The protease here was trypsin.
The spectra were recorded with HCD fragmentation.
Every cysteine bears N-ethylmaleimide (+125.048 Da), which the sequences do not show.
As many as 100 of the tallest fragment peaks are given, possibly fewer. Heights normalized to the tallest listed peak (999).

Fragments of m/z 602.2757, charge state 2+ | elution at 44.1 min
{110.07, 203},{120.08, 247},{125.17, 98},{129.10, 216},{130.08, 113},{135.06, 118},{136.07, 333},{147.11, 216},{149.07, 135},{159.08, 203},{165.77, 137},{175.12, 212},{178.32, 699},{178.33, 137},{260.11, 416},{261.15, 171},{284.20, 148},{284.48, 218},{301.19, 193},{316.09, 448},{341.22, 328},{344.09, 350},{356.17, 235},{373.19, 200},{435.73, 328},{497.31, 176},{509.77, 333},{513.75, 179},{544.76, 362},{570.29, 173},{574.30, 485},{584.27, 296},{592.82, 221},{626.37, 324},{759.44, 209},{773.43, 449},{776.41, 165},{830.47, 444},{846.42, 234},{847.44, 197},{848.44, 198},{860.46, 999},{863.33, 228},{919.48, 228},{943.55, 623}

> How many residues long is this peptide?
Peptide length = 9 residues.

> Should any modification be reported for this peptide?
Modifications to report: none.

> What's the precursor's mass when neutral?
The m/z less the proton mass (1.00728), all multiplied by 2, is 1202.537 Da.

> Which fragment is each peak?
y1 +K 147.11
y3 +PP 341.22
y4 +R 497.31
y5 +E 626.37
y6 +F 773.43
y7 +S 860.46
y8^2 +C 544.76
b2 +DC 344.09
b6 863.33
y1-18 129.10
y1-17 130.08
a2 316.09
imm. F 120.08

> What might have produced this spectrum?
DCSFERPPK
Posterior probability: 99%

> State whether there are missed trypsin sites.
No, none.

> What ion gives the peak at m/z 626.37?
m/z 626.37 = y5; the last 5 residues (ERPPK), charge 1+.

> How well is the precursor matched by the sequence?
The calculated value is m/z 602.2768, and the resulting error is -1.8 ppm.